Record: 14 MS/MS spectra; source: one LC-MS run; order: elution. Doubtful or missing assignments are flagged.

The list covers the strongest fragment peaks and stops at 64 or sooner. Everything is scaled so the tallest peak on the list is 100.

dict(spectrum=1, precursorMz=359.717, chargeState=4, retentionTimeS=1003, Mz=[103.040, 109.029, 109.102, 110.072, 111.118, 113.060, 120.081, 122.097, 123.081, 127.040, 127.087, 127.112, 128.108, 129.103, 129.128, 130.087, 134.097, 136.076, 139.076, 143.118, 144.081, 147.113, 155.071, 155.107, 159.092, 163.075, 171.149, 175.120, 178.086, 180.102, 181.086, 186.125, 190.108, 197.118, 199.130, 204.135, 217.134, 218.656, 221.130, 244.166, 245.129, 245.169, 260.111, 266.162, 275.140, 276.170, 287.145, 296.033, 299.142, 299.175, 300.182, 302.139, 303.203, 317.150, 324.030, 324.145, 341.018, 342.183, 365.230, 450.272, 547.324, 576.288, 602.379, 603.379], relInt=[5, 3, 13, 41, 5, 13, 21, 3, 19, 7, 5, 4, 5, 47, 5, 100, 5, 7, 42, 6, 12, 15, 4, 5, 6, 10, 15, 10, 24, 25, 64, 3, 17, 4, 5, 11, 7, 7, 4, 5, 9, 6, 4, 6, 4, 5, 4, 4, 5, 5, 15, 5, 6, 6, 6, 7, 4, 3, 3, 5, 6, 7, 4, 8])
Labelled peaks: 147.113 [y1 +K], 129.103 [y1-H2O], 130.087 [y1-NH3], 171.149 [a2], 120.081 [Imm-F]
Shortlist:
#1 VVTFRPSQVFKK, probability 60%

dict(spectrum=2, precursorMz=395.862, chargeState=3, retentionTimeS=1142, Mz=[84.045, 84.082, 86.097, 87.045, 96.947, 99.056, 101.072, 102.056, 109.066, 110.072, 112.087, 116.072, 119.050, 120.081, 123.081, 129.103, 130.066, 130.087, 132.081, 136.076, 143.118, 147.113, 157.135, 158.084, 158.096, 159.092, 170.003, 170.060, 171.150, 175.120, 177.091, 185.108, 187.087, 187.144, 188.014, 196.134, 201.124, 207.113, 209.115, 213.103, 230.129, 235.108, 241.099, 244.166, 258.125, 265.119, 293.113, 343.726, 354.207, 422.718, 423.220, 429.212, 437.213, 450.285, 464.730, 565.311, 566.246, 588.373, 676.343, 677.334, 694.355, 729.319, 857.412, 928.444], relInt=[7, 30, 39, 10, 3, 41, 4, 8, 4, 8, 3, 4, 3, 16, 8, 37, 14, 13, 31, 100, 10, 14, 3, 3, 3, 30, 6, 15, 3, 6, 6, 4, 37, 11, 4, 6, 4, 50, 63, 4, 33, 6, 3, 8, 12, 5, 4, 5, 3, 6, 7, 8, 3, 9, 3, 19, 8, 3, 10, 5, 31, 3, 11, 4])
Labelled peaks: 147.113 [y1 +K], 450.285 [y3 +RF], 565.311 [y4 +D], 694.355 [y5 +E], 857.412 [y6 +Y], 429.212 [y6^2], 928.444 [y7 +A], 464.730 [y7^2], 258.125 [b2 +AW], 129.103 [y1-H2O], 130.087 [y1-NH3], 676.343 [y5-H2O], 677.334 [y5-NH3], 230.129 [a2], 84.045 [Imm-E-H2O], 84.082 [Imm-K-NH3], 102.056 [Imm-E], 112.087 [Imm-R-NH3], 120.081 [Imm-F], 136.076 [Imm-Y], 159.092 [Imm-W]
Shortlist:
#1 AWAYEDRFK, probability 95%
Intensity explained: 46%
Order not shown by the fragments: A1-W2, R7-F8

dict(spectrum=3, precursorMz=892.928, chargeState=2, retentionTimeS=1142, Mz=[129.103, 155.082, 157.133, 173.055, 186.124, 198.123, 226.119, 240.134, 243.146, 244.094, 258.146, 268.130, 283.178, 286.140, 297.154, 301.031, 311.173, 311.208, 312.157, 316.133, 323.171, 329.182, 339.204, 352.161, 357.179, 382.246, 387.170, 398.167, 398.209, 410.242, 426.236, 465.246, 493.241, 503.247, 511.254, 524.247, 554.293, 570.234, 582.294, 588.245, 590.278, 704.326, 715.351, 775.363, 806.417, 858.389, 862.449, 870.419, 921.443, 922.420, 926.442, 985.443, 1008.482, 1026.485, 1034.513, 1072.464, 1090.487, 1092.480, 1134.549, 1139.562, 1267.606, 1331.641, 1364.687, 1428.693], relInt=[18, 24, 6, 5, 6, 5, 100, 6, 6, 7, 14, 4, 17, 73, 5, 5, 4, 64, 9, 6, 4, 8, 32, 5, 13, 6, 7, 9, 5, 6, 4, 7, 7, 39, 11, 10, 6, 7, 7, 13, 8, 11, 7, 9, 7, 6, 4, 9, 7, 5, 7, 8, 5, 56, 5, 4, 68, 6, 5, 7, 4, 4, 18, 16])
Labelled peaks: 503.247 [y5], 590.278 [y6 +S], 704.326 [y8 +GG], 775.363 [y9 +A], 1090.487 [y12 +PAM[Oxidation]], 1331.641 [y15 +GAI], 1428.693 [y16 +P], 173.055 [b2 +GD], 286.140 [b3 +L], 357.179 [b4 +A], 511.254 [b6 +PG], 582.294 [b7 +A], 1026.485 [y12-CH4SO], 1072.464 [y12-H2O], 1364.687 [y16-CH4SO], 268.130 [b3-H2O], 493.241 [b6-H2O], 258.146 [a3], 329.182 [a4], 554.293 [a7], 226.119 [internal-APG], 283.178 [internal-PGK], 316.133 [internal-PAM[Oxidation]], 339.204 [internal-LAPG], 387.170 [internal-PAM[Oxidation]A]
Shortlist:
#1 GDLAPGAIPAM[Oxidation]AGGSPGKDS, probability 99%
Intensity explained: 62%
Order not shown by the fragments: G1-D2, P9-M11, P16-S20

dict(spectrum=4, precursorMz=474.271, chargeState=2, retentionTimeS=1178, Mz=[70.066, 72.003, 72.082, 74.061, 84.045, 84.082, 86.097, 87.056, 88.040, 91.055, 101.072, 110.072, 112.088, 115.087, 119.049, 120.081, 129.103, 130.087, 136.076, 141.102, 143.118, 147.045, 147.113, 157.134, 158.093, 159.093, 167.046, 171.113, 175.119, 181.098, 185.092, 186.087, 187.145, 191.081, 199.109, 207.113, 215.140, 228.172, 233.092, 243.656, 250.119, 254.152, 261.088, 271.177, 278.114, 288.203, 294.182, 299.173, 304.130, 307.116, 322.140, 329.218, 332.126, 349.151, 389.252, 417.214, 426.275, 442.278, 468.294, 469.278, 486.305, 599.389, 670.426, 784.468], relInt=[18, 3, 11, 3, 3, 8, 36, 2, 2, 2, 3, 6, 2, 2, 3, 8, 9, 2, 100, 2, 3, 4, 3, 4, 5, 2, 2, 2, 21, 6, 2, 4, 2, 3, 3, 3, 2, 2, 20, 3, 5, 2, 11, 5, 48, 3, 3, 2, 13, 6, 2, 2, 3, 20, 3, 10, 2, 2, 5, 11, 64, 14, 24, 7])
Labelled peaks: 175.119 [y1 +R], 288.203 [y2 +L], 389.252 [y3 +T], 486.305 [y4 +P], 243.656 [y4^2], 599.389 [y5 +L], 670.426 [y6 +A], 784.468 [y7 +N], 278.114 [b2 +YN], 349.151 [b3 +A], 158.093 [y1-NH3], 271.177 [y2-NH3], 468.294 [y4-H2O], 469.278 [y4-NH3], 261.088 [b2-NH3], 332.126 [b3-NH3], 250.119 [a2], 171.113 [internal-PT-CO], 181.098 [internal-PT-H2O], 186.087 [internal-NA], 187.145 [internal-TL-CO], 199.109 [internal-PT], 215.140 [internal-TL], 299.173 [internal-NAL], 70.066 [Imm-P], 74.061 [Imm-T], 86.097 [Imm-L/I], 87.056 [Imm-N], 112.088 [Imm-R-NH3], 136.076 [Imm-Y]
Shortlist:
#1 YNALPTLR, probability 99%
Intensity explained: 74%
Order not shown by the fragments: none

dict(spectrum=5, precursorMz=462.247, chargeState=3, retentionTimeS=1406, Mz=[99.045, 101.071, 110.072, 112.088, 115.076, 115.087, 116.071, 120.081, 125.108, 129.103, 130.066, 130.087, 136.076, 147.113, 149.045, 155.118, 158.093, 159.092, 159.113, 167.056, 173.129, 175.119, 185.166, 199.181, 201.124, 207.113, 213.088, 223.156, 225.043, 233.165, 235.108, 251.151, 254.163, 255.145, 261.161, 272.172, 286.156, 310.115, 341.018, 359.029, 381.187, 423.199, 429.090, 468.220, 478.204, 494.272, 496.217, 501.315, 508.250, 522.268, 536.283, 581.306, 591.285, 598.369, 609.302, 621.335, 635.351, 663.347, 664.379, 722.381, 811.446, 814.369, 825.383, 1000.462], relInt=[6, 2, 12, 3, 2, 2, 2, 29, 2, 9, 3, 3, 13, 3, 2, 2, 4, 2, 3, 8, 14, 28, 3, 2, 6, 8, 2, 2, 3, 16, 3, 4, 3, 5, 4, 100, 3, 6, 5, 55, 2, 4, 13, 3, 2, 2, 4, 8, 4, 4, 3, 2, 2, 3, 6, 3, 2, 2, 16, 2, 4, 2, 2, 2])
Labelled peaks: 175.119 [y1 +R], 272.172 [y2 +P], 663.347 [y5 +LYD], 201.124 [b2 +LS], 609.302 [b6], 722.381 [b7 +L], 158.093 [y1-NH3], 254.163 [y2-H2O], 255.145 [y2-NH3], 591.285 [b6-H2O], 173.129 [a2], 581.306 [a6], 213.088 [internal-DP], 223.156 [internal-HL-CO], 251.151 [internal-HL], 310.115 [internal-GDH], 423.199 [internal-GDHL], 110.072 [Imm-H], 112.088 [Imm-R-NH3], 136.076 [Imm-Y]
Shortlist:
#1 LSVGDHLLYDPR, probability 90%
Intensity explained: 46%
Order not shown by the fragments: L1-S2, V3-H6, L8-D10

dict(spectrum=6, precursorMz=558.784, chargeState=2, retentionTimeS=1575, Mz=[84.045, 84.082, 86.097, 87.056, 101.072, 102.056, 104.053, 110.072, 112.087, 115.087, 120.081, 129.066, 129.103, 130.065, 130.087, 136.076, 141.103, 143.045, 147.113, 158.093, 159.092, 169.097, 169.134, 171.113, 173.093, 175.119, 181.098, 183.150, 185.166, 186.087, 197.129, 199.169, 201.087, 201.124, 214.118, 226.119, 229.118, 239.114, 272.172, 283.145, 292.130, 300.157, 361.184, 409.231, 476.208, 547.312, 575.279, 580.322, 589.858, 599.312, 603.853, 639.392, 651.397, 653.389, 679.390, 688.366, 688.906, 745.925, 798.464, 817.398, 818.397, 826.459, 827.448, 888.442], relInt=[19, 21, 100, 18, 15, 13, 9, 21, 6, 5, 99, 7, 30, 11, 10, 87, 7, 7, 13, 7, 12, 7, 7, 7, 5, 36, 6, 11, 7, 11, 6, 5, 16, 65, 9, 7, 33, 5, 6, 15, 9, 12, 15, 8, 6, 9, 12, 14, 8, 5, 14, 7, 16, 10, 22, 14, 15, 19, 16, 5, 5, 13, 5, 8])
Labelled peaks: 147.113 [y1 +K], 688.366 [y8], 201.087 [b2 +EA], 599.312 [b6], 129.103 [y1-H2O], 130.087 [y1-NH3], 102.056 [a1], 173.093 [a2], 84.045 [Imm-E-H2O], 84.082 [Imm-K-NH3], 86.097 [Imm-L/I]
Shortlist:
#1 EADIGIAGGEGK, probability 65%

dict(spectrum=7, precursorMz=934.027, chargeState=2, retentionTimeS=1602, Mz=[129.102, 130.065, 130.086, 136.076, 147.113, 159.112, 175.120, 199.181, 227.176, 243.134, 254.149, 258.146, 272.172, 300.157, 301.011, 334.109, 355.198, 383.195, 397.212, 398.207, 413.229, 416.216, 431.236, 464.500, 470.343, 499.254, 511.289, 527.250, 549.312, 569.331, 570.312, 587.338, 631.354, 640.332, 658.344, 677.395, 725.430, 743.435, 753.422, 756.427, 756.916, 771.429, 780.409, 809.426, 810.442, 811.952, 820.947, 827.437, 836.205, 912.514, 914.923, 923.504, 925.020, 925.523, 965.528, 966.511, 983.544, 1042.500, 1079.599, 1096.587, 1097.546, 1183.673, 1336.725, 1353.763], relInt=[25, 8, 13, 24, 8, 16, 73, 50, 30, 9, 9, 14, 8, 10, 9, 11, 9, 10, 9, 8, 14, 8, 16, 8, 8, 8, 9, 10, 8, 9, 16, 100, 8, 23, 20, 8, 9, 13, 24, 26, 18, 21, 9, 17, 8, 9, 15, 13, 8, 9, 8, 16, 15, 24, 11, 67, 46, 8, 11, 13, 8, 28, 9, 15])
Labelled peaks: 175.120 [y1 +R], 587.338 [y5], 983.544 [y9], 1353.763 [y13], 677.395 [y13^2], 756.427 [y15^2 +GT], 820.947 [y16^2 +E], 227.176 [b2 +LL], 658.344 [b7], 771.429 [b8 +I], 570.312 [y5-NH3], 965.528 [y9-H2O], 966.511 [y9-NH3], 1079.599 [y10-NH3], 1336.725 [y13-NH3], 811.952 [y16-H2O^2], 640.332 [b7-H2O], 753.422 [b8-H2O], 199.181 [a2], 743.435 [a8], 925.020 [precursor-H2O^2], 925.523 [precursor-NH3^2], 243.134 [internal-LE], 258.146 [internal-SGI], 300.157 [internal-LEG], 397.212 [internal-PAID], 413.229 [internal-QAGR]
Shortlist:
#1 LLEGTSGIIPAIDQAGRR, probability 90%
Intensity explained: 62%
Order not shown by the fragments: G4-T5, S6-G7, P10-D13, Q14-R17

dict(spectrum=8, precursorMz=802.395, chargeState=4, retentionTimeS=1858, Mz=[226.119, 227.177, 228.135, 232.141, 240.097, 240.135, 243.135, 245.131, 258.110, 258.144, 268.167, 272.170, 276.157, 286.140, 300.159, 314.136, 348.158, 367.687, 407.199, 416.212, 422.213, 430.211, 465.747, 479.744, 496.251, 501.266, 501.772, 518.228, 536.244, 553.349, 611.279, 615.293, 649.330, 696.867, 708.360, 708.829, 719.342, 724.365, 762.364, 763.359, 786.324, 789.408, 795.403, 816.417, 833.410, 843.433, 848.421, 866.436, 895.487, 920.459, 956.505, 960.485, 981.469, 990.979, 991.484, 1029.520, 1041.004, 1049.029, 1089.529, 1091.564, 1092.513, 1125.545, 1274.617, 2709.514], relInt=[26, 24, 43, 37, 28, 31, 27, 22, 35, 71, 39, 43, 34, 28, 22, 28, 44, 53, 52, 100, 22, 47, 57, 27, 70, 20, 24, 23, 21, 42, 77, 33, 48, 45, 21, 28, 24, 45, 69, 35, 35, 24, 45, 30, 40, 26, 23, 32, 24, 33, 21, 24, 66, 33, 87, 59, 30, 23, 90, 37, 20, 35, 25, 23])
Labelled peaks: 276.157 [y2 +EK], 407.199 [y3 +M], 536.244 [y4 +E], 649.330 [y5 +L], 696.867 [y11^2], 1041.004 [y17^2], 1089.529 [y18^2 +P], 615.293 [b5], 762.364 [b6 +F], 430.211 [b7^2 +P], 479.744 [b8^2 +V], 1029.520 [b9 +A], 258.144 [y2-H2O], 518.228 [y4-H2O], 981.469 [y16-H2O^2], 268.167 [internal-PVA], 314.136 [internal-PTD]
Shortlist:
#1 HKEGYFPVAPTDTQQDIRTEMILEMEK, probability 90%
Intensity explained: 32%
Order not shown by the fragments: H1-Y5, T11-D16, I17-I22, E26-K27

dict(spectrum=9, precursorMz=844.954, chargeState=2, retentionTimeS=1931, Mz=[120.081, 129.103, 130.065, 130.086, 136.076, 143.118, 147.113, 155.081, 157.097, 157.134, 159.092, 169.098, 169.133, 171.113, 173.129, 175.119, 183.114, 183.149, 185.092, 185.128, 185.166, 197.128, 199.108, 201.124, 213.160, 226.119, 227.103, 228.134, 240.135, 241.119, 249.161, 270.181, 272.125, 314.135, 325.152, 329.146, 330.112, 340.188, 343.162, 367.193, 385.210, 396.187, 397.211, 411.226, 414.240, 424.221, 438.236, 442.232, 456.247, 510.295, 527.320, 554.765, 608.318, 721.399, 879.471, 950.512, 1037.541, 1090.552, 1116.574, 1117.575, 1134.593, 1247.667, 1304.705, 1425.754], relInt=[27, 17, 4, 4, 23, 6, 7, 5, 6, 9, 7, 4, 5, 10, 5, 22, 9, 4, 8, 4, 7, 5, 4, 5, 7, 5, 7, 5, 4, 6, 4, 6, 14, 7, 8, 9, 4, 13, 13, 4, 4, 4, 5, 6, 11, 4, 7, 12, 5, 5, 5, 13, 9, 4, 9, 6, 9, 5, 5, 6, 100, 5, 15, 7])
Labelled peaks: 175.119 [y1 +R], 608.318 [y5], 721.399 [y6 +I], 879.471 [y8 +GT], 950.512 [y9 +A], 1037.541 [y10 +S], 1134.593 [y11 +P], 1304.705 [y13 +GL], 272.125 [b3 +GDV], 385.210 [b4 +L], 442.232 [b5 +G], 1116.574 [y11-H2O], 1117.575 [y11-NH3], 424.221 [b5-H2O], 143.118 [internal-LG-CO], 157.097 [internal-PS-CO], 171.113 [internal-LG], 185.092 [internal-PS], 185.166 [internal-VL-CO], 213.160 [internal-VL], 270.181 [internal-VLG], 120.081 [Imm-F]
Shortlist:
#1 GDVLGLPSAGTIGFQTR, probability 99%
Intensity explained: 51%
Order not shown by the fragments: G1-V3, G10-T11, G13-T16

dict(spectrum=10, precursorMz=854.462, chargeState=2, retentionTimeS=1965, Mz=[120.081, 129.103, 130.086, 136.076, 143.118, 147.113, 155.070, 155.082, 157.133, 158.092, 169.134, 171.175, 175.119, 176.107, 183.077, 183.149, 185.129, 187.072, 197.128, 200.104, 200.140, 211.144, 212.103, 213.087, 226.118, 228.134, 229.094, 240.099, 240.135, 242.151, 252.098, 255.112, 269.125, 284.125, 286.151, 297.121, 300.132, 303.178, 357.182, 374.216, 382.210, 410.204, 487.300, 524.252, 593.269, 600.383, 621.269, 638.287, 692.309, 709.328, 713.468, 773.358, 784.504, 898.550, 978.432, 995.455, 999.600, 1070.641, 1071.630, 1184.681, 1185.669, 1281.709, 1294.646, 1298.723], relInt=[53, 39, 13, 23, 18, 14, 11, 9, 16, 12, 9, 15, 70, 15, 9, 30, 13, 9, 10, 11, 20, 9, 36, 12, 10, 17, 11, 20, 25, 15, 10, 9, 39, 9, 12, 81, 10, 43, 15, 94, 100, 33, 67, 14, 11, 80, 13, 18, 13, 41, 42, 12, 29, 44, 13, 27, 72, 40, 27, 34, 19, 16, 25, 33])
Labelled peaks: 175.119 [y1 +R], 303.178 [y2 +Q], 374.216 [y3 +A], 487.300 [y4 +L], 600.383 [y5 +L], 713.468 [y6 +I], 784.504 [y7 +A], 898.550 [y8 +N], 999.600 [y9 +T], 1070.641 [y10 +A], 1184.681 [y11 +N], 1298.723 [y12 +N], 183.077 [b2 +[Gln->pyro-Glu]-QA], 240.099 [b3 +G], 297.121 [b4 +G], 410.204 [b5 +I], 524.252 [b6 +N], 638.287 [b7 +N], 709.328 [b8 +A], 995.455 [b11 +TNA], 158.092 [y1-NH3], 286.151 [y2-NH3], 1281.709 [y12-NH3], 621.269 [b7-NH3], 692.309 [b8-NH3], 978.432 [b11-NH3], 155.082 [a2], 212.103 [a3], 269.125 [a4], 382.210 [a5], 157.133 [internal-AI-CO], 185.129 [internal-AI], 200.104 [internal-AQ], 200.140 [internal-IN-CO], 228.134 [internal-IN], 229.094 [internal-NN], 300.132 [internal-NNA]
Shortlist:
#1 [Gln->pyro-Glu]-QAGGINNATNAILLAQR, probability 99%
Intensity explained: 73%
Order not shown by the fragments: Q1-A2

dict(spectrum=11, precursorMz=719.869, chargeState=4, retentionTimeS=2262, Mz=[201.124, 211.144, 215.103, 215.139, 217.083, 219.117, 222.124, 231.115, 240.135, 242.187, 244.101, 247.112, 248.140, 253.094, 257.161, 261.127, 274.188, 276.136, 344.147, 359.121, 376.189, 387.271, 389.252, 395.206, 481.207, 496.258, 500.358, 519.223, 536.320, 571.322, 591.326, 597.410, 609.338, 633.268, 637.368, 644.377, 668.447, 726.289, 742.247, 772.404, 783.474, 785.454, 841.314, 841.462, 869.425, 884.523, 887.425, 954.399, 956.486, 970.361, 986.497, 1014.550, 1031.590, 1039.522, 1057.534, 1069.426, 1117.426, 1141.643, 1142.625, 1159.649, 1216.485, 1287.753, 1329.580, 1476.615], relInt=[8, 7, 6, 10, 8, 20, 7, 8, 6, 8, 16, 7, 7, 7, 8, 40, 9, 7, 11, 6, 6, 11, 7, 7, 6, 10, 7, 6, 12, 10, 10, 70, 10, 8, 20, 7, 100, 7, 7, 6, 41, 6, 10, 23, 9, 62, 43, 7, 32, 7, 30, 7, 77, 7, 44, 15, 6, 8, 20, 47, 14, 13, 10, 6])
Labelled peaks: 274.188 [y2 +VR], 387.271 [y3 +L], 500.358 [y4 +I], 597.410 [y5 +P], 668.447 [y6 +A], 783.474 [y7 +D], 884.523 [y8 +T], 1031.590 [y9 +F], 1159.649 [y10 +Q], 1287.753 [y11 +K], 644.377 [y11^2], 1014.550 [y17^2], 261.127 [b2 +IM[Oxidation]], 1476.615 [b12], 257.161 [y2-NH3], 1141.643 [y10-H2O], 1142.625 [y10-NH3], 571.322 [y10-H2O^2], 211.144 [internal-PI], 215.103 [internal-VD], 217.083 [internal-TD], 219.117 [internal-M[Oxidation]V-CO], 242.187 [internal-LK], 247.112 [internal-M[Oxidation]V], 248.140 [internal-QF-CO], 253.094 [internal-HD], 276.136 [internal-QF], 344.147 [internal-VDE], 359.121 [internal-DEN], 376.189 [internal-IDF], 481.207 [internal-HDID]
Shortlist:
#1 IM[Oxidation]VDENMHDIDFLKQFTDAPILVR, probability 99%
Intensity explained: 60%
Order not shown by the fragments: I1-M2, V3-M7, H8-F12, V23-R24

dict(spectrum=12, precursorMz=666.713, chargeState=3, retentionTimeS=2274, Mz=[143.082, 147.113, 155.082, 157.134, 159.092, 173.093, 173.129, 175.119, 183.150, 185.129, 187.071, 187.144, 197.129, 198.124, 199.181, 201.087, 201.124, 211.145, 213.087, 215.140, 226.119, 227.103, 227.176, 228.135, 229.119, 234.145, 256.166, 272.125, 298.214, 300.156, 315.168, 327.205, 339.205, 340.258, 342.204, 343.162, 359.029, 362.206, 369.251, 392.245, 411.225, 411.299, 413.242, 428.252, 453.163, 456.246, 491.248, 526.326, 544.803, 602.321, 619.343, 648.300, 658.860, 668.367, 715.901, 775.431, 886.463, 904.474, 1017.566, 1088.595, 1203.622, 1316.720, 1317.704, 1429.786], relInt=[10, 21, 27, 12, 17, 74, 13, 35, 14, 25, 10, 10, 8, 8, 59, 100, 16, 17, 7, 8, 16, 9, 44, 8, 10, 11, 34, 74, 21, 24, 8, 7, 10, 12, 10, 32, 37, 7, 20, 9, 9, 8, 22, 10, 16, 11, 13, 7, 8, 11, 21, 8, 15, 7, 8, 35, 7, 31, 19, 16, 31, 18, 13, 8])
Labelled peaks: 147.113 [y1 +K], 234.145 [y2 +S], 362.206 [y3 +Q], 491.248 [y4 +E], 619.343 [y5 +K], 775.431 [y7 +GV], 904.474 [y8 +E], 1017.566 [y9 +L], 1088.595 [y10 +A], 544.803 [y10^2], 1203.622 [y11 +D], 602.321 [y11^2], 1316.720 [y12 +I], 658.860 [y12^2], 1429.786 [y13 +L], 201.087 [b2 +AE], 272.125 [b3 +A], 343.162 [b4 +A], 456.246 [b5 +L], 886.463 [y8-H2O], 173.093 [a2], 315.168 [a4], 428.252 [a5], 143.082 [internal-AA], 157.134 [internal-AL-CO], 185.129 [internal-AL], 187.071 [internal-DA], 199.181 [internal-LL-CO], 201.124 [internal-ID-CO], 227.176 [internal-LL], 229.119 [internal-ID], 256.166 [internal-AAL], 298.214 [internal-ALL], 300.156 [internal-IDA], 340.258 [internal-LLL], 342.204 [internal-LID], 369.251 [internal-AALL], 411.299 [internal-ALLL], 413.242 [internal-LIDA]
Shortlist:
#1 AEAALLLIDALEGVKEQSK, probability 99%
Intensity explained: 74%
Order not shown by the fragments: A1-E2, G13-V14

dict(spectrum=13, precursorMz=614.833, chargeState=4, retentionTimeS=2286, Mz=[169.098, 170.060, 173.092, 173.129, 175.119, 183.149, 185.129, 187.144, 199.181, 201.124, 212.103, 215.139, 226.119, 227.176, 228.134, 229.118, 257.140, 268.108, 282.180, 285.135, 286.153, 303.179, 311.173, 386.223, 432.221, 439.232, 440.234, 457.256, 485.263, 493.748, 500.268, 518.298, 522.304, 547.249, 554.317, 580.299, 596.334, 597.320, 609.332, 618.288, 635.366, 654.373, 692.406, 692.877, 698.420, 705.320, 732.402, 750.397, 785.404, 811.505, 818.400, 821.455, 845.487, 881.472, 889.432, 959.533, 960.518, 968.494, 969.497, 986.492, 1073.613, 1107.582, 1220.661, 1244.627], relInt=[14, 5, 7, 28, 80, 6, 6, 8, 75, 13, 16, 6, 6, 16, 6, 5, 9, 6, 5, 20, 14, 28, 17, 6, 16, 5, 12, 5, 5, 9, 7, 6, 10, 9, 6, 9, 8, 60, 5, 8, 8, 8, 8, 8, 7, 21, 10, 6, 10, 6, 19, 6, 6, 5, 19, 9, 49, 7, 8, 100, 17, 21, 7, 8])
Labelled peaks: 175.119 [y1 +R], 303.179 [y2 +Q], 432.221 [y3 +E], 547.249 [y4 +D], 618.288 [y5 +A], 705.320 [y6 +S], 818.400 [y7 +L], 889.432 [y8 +A], 986.492 [y9 +P], 493.748 [y9^2], 227.176 [b2 +LL], 698.420 [b6], 811.505 [b7 +L], 286.153 [y2-NH3], 199.181 [a2], 169.098 [internal-PA], 173.129 [internal-LS-CO], 185.129 [internal-AL], 201.124 [internal-LS], 229.118 [internal-DL], 257.140 [internal-FH-CO], 282.180 [internal-PAL], 285.135 [internal-FH]
Shortlist:
#1 LLSLRDLFIDFHPALSADEQR, probability 99%
Intensity explained: 55%
Order not shown by the fragments: S3-D6, F8-H12

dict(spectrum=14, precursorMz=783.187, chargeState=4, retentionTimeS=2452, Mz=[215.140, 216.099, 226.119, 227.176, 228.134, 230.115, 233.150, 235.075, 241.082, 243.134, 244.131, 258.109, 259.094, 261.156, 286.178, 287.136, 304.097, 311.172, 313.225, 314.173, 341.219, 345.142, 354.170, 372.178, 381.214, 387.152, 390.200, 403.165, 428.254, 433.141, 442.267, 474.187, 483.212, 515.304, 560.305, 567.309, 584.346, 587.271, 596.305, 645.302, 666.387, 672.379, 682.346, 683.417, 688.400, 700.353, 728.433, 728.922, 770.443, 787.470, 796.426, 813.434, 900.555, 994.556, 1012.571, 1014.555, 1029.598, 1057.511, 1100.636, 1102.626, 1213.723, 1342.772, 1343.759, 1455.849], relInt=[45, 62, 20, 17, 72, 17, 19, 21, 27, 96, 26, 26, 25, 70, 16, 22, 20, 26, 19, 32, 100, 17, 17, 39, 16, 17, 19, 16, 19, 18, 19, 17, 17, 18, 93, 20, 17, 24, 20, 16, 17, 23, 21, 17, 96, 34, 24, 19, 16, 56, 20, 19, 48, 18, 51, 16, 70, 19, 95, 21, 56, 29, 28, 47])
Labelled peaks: 261.156 [y2 +NK], 390.200 [y3 +E], 560.305 [y5 +GL], 688.400 [y6 +K], 787.470 [y7 +V], 900.555 [y8 +L], 1029.598 [y9 +E], 515.304 [y9^2], 1100.636 [y10 +A], 1213.723 [y11 +L], 1342.772 [y12 +E], 1455.849 [y13 +L], 728.433 [y13^2], 587.271 [b5], 700.353 [b6 +L], 813.434 [b7 +I], 1012.571 [b9 +KA], 244.131 [y2-NH3], 770.443 [y7-NH3], 442.267 [y8-NH3^2], 311.172 [b3-H2O], 682.346 [b6-H2O], 994.556 [b9-H2O], 215.140 [internal-EL-CO], 216.099 [internal-SQ], 227.176 [internal-LI], 230.115 [internal-QE-CO], 235.075 [internal-SM[Oxidation]], 241.082 [internal-EE-H2O], 243.134 [internal-EL], 258.109 [internal-QE], 259.094 [internal-EE], 313.225 [internal-IKA], 314.173 [internal-AIE], 345.142 [internal-SQE], 354.170 [internal-EEL-H2O], 372.178 [internal-EEL], 387.152 [internal-QEE], 428.254 [internal-KGLE], 474.187 [internal-SQEE]
Shortlist:
#1 LSQEELIKAIESM[Oxidation]SVLELAELVKGLENK, probability 90%
Intensity explained: 72%
Order not shown by the fragments: L1-E5, K8-A9, I10-V15, G24-L25, N27-K28

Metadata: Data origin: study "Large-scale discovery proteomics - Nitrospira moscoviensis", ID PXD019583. The specimen is from Nitrospira moscoviensis. Recorded for this sample: strain: M-1; genome: NZ_CP011801.1; material: cells; medium: NOB mineral salts medium with nitrite; setting: membrane bioreactor, steady state; extract: membrane protein fraction (DDM solubilised). The sample was digested using trypsin. Measurements were performed with Q Exactive as the instrument.